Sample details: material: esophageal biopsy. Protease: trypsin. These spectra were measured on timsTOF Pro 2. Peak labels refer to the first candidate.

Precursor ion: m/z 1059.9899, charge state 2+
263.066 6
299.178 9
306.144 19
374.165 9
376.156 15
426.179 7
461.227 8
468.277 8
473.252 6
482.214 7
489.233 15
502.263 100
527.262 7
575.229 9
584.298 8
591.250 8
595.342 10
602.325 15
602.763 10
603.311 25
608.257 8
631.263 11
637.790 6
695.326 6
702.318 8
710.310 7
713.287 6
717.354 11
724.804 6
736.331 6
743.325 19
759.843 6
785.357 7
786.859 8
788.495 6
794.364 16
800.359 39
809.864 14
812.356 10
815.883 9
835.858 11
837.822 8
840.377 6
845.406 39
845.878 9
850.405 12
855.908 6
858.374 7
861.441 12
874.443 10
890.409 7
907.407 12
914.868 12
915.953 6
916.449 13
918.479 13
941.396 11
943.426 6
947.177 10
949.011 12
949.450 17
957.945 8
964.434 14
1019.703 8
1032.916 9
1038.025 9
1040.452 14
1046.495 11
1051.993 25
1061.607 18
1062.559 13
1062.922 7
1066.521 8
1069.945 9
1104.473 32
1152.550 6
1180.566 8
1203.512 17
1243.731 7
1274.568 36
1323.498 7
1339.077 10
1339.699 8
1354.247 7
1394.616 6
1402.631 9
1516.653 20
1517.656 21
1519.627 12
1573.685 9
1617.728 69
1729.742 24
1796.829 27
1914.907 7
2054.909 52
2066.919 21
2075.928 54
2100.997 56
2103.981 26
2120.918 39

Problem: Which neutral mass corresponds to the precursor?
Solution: The expression (m/z − 1.00728) × 2 evaluates to 2117.965 Da.

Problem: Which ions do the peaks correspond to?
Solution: 306.144: y2, 502.263: y4, 603.311: y5, 717.354: y6, 845.406: y7, 916.449: y8, 713.287: b6, 812.356: b7, 941.396: b8, 1104.473: b9, 1203.512: b10, 1274.568: b11, 637.790: b11^2+, 1402.631: b12, 1516.653: b13, 1617.728: b14, 907.407: b16^2+, 1914.907: b17, 957.945: b17^2+, 794.364: b7-H2O, 800.359: b14-H2O^2+, 1796.829: b16-NH3, 949.450: b17-NH3^2+, 1517.656: b13 isotope

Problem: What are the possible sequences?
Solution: EALDHM(+15.99)VEYVAQNTPVTW
ID confidence: 95%

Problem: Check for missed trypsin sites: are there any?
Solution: Zero.